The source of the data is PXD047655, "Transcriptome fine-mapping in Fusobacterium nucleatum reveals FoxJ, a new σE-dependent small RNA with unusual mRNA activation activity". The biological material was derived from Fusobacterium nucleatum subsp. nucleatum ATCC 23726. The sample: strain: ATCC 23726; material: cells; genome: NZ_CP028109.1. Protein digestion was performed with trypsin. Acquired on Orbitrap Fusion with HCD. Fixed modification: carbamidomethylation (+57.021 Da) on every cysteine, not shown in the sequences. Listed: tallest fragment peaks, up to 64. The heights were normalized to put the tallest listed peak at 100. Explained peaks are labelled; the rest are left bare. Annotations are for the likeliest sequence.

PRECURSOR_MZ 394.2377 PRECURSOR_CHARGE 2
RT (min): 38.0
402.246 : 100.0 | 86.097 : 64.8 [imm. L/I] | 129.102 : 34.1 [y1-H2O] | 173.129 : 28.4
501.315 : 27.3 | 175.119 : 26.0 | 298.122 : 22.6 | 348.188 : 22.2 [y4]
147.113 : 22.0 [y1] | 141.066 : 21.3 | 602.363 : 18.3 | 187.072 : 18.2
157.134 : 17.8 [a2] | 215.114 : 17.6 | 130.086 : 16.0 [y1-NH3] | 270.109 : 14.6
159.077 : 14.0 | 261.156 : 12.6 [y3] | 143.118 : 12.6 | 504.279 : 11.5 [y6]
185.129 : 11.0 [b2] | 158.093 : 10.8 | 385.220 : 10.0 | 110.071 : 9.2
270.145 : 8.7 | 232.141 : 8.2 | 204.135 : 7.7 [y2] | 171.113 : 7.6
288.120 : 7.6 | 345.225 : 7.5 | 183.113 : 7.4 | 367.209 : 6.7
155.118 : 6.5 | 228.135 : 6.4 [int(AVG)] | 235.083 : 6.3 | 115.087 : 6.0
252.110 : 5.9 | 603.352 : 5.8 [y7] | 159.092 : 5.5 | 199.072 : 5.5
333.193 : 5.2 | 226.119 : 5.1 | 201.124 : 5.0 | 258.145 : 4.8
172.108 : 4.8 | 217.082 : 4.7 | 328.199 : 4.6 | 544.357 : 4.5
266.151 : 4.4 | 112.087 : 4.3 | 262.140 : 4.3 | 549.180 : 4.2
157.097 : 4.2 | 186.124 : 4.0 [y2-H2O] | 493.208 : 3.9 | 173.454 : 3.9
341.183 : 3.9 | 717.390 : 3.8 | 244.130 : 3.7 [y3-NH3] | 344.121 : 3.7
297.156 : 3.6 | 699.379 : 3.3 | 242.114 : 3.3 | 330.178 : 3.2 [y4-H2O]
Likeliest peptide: IAVGVSGGK [confident]
Modified residues: none
Calculated monoisotopic mass: 786.4600 Da
Intensity explained: 31%
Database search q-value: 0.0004
Protein match: PP-loop family protein (HMPREF0397_1291, D5RDK6)
Further peaks fit a co-eluting peptide: ADTVGLGR (2+), giving y1 175.119, b2 187.072, y2 232.141, b3 288.120, y3 345.225, y4 402.246, y5 501.315, y6 602.363, y7 717.390